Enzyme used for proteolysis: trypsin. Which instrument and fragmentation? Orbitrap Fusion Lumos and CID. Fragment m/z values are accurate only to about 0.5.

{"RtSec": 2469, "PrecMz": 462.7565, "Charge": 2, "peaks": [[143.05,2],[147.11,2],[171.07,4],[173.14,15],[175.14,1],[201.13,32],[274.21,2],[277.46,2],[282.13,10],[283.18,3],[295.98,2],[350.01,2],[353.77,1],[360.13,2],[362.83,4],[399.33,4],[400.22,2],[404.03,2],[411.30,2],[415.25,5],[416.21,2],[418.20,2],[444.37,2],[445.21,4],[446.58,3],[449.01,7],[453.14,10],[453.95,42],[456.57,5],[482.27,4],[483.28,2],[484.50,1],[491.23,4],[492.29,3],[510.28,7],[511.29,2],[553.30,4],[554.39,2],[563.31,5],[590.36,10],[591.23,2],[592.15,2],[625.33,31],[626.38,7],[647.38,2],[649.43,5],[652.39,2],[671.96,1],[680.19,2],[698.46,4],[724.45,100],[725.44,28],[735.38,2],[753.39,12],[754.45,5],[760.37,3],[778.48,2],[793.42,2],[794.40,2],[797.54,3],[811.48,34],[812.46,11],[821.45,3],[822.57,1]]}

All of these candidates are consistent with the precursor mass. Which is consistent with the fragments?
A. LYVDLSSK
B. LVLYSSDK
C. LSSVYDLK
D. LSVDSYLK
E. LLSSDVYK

D fits best.

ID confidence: confident
Fragment ions:
147.11 y1
510.28 y4
625.33 y5
724.45 y6
362.83 y6(2+)
811.48 y7
201.13 b2
415.25 b4
778.48 b7
282.13 b3-18
760.37 b7-18
173.14 a2
453.95 parent-18(2+)
416.21 b4 iso1
511.29 y4 iso1
626.38 y5 iso1
725.44 y6 iso1
812.46 y7 iso1